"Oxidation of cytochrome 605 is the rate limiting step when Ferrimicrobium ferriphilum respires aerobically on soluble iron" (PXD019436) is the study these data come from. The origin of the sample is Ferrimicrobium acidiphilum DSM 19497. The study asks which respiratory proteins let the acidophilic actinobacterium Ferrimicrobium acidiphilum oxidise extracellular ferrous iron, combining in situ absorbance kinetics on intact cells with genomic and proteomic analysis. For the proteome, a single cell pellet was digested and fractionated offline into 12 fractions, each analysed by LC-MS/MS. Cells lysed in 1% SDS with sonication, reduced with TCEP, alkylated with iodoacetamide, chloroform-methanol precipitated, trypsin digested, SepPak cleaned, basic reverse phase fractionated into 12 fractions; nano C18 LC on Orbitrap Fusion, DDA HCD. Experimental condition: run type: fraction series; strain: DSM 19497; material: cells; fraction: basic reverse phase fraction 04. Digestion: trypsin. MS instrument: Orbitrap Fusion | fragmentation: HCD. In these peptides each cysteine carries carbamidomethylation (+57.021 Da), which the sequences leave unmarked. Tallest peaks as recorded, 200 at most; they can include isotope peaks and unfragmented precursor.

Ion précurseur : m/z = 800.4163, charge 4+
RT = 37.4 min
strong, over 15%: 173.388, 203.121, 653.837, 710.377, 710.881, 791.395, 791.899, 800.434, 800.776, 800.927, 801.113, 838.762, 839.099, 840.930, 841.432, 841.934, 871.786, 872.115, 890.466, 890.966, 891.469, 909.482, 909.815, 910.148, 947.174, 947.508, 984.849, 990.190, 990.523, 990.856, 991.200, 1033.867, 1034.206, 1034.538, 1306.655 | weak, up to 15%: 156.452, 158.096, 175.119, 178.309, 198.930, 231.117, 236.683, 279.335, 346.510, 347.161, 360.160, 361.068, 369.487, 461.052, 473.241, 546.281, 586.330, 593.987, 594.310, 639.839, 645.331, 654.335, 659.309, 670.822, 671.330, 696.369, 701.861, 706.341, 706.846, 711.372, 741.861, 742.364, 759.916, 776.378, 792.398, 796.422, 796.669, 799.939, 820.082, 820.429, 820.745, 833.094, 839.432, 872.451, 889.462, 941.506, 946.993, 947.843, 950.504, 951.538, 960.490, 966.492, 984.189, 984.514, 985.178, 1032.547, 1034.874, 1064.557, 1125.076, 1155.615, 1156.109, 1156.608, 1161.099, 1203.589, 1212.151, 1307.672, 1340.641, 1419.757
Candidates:
* VMELLVGHANAGNLVVVAAHDQAITEYAHR | almost certain, 99%
Modifications: none
Mass error: -1.3 ppm
Matched intensity: 80%
Bond coverage: 22 of 29
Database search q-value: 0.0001
Protein match: Sulfate/thiosulfate import ATP-binding protein CysA (cysA1, A0A0D8FWU0)
Fragment ions:
  175.119 y1
  546.281 y4
  776.378 y6
  889.462 y7
  960.490 y8
  1203.589 y10
  1340.641 y11
  670.822 y11^2
  706.341 y12^2
  741.861 y13^2
  791.395 y14^2
  840.930 y15^2
  890.466 y16^2
  593.987 y16^3
  946.993 y17^2
  1032.547 y19^2
  1125.076 y21^2
  838.762 y24^3
  871.786 y25^3
  909.482 y26^3
  947.174 y27^3
  990.190 y28^3
  1033.867 y29^3
  231.117 b2
  360.160 b3
  473.241 b4
  586.330 b5
  950.504 b9
  1064.557 b10
  1306.655 b13
  653.837 b13^2
  1419.757 b14
  710.377 b14^2
  759.916 b15^2
  1155.615 b23^2
  1212.151 b24^2
  158.096 y1-NH3
  645.331 b13-NH3^2
  701.861 b14-NH3^2
  203.121 a2
  654.335 b13^2 iso1
  671.330 y11^2 iso1
  706.846 y12^2 iso1
  710.881 b14^2 iso1
  742.364 y13^2 iso1
  791.899 y14^2 iso1
  792.398 y14^2 iso2
  839.099 y24^3 iso1
  839.432 y24^3 iso2
  841.432 y15^2 iso1
  841.934 y15^2 iso2
  872.115 y25^3 iso1
  872.451 y25^3 iso2
  890.966 y16^2 iso1
  891.469 y16^2 iso2
  909.815 y26^3 iso1
  910.148 y26^3 iso2
  947.508 y27^3 iso1
  947.843 y27^3 iso2
  990.523 y28^3 iso1
  990.856 y28^3 iso2
  991.200 y28^3 iso3
  1034.206 y29^3 iso1
  1034.538 y29^3 iso2
  1034.874 y29^3 iso3
  1156.109 b23^2 iso1
  1156.608 b23^2 iso2